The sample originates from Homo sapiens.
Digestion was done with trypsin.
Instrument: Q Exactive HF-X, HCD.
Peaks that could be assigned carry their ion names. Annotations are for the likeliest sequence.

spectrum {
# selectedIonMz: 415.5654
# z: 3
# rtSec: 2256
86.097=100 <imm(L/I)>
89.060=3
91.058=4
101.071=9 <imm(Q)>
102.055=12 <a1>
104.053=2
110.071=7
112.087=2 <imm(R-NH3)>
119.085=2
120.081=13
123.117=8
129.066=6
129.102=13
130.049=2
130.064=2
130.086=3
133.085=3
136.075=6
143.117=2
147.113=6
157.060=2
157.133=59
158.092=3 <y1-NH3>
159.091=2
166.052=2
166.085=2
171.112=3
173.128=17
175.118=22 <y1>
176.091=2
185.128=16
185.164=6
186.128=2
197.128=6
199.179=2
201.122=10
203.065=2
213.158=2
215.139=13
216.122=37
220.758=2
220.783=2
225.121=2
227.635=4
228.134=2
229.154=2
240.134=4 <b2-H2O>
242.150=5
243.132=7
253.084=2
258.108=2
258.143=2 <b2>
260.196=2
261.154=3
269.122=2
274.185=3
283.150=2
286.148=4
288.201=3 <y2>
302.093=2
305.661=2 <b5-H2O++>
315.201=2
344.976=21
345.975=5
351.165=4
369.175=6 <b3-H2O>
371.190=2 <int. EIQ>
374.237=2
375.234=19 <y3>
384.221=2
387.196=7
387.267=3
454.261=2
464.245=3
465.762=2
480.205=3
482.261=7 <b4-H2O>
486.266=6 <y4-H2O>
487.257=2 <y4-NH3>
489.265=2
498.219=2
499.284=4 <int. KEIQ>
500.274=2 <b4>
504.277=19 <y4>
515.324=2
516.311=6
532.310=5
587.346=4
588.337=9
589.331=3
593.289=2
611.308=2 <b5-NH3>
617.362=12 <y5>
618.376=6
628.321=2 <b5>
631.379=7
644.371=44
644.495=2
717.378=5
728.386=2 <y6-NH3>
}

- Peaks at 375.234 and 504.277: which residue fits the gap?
  The peaks are 129.043 apart, matching glutamate (E) with residue mass 129.043.

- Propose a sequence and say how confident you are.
  - EKEIQLESLR (very strong, 99%)